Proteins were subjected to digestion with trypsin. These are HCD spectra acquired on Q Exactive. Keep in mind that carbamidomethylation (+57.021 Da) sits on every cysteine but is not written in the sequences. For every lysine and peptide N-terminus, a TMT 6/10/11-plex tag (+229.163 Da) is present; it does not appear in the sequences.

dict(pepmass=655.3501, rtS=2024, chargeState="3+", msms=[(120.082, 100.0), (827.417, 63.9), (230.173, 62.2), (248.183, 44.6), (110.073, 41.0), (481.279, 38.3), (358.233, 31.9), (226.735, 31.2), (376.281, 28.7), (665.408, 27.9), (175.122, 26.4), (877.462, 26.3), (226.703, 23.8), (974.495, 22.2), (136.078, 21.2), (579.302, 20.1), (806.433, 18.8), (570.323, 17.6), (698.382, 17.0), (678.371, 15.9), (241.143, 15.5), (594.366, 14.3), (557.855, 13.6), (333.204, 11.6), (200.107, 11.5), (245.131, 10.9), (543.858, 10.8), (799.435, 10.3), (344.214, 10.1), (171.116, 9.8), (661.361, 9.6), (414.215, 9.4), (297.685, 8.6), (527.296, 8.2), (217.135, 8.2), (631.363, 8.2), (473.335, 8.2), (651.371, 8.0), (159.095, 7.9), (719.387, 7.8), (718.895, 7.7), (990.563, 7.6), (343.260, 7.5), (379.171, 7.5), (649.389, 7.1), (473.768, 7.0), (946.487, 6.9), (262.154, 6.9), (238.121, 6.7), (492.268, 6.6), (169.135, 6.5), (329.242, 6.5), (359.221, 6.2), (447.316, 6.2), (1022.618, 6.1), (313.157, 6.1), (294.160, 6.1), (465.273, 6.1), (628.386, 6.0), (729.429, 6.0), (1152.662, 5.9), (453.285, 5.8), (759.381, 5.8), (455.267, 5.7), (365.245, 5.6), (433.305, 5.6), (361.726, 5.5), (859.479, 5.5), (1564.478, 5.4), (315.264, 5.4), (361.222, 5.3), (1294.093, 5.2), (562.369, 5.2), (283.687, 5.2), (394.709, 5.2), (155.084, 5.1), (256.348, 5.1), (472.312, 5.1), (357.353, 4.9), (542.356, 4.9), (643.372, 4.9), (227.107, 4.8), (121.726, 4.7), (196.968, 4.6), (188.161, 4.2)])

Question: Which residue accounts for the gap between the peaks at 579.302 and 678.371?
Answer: The match is valine (V): gap 99.069, residue mass 99.068.

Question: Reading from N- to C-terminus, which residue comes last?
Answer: It is arginine (R).

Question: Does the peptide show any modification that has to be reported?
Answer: The answer is no.

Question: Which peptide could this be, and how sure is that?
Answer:
- QPDQEFLAQVSMVSR | strong
- QPNEEFLAQVSMVSR | very weak

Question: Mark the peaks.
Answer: 120.082 F immonium; 175.122 y_1; 230.173 cleaved tag; 238.121 y_4-NH3++; 245.131 y_2-NH3; 262.154 y_2; 358.233 b_1; 361.222 y_3; 394.709 y_7-H2O++; 492.268 y_4; 570.323 b_3; 579.302 y_5; 661.361 y_6-NH3; 678.371 y_6; 698.382 b_4; 799.435 a_5; 806.433 y_7; 827.417 b_5; 859.479 y_8-H2O; 877.462 y_8; 946.487 a_6; 974.495 b_6; 990.563 y_9

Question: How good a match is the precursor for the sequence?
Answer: Theoretical m/z = 655.3418, thus error = +12.6 ppm.

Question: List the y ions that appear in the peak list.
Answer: y1, y2, y3, y4, y5, y6, y7, y8 and y9.

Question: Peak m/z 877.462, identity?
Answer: m/z 877.462 represents y_8, namely the last 8 residues (AQVSMVSR), charge 1+.